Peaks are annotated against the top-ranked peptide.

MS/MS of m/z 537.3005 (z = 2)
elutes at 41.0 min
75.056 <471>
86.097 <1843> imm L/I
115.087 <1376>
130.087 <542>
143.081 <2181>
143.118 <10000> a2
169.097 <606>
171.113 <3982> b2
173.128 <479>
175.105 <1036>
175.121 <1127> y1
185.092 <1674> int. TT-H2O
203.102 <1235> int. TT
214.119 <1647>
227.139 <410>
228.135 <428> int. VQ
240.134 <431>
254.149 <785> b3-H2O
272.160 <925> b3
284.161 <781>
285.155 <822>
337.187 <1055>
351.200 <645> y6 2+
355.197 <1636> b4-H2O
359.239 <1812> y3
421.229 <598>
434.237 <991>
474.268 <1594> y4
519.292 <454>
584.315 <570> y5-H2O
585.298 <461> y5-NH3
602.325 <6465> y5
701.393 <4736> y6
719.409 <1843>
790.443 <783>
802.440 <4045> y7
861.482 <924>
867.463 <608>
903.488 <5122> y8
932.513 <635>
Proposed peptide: GITTVQDALR (0.99)
Modifications: none
Precursor error: -1.1 ppm
Explained intensity: 72%
Cleavages seen: 7 of 9
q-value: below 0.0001
Taxon: Paracoccus denitrificans
Observed mass: 1072.586 Da
Apparently also in the isolation window: AAAAAPNLTFK (2+, m/z 537.80): b2 143.081, b3 214.119, b4 285.155, y6 719.409, y7 790.443, y8 861.482, y9 932.513

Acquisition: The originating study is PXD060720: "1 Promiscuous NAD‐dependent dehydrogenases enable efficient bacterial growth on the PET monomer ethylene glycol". The biological source of the sample is Paracoccus denitrificans SD1. Enzyme: trypsin. Instrument: Orbitrap Exploris 480; fragmentation: HCD.